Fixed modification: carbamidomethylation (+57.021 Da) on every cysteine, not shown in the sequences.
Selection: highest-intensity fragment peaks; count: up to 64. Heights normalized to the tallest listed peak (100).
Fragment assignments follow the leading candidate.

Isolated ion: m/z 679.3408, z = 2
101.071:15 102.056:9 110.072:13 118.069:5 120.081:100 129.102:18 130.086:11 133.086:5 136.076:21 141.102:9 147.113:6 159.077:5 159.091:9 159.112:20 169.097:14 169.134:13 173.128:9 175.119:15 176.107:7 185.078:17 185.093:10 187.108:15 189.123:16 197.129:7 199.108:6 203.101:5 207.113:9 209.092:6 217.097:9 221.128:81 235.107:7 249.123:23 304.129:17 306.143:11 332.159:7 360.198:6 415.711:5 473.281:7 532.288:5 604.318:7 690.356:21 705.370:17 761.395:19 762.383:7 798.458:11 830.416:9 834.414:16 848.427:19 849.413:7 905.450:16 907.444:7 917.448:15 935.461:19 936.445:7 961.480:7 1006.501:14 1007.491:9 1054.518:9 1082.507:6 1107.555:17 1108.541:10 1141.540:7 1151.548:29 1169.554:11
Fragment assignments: imm(E) at 102.056, imm(F) at 120.081, y2 at 189.123, b8-H2O++ at 415.711, b4 at 532.288, b6 at 690.356, b7 at 761.395, b8-H2O at 830.416, b8 at 848.427, b9-H2O at 917.448, b9 at 935.461, y11 at 1054.518, b11-H2O at 1151.548, b11 at 1169.554
Proposed peptide: RFVESAASSFSVA, secure
PTMs: none
Calculated monoisotopic mass: 1356.6674 Da
Intensity explained: 32%
Cleavages seen: 7 of 12

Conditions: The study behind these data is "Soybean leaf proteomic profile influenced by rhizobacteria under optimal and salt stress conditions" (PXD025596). In terms of species, the sample is from Glycine max. Recorded for this sample: material: leaf; setting: growth chamber, vermiculite; time: 28 days after planting. The peptides result from digestion with trypsin. Mass spectrometer: Q Exactive HF.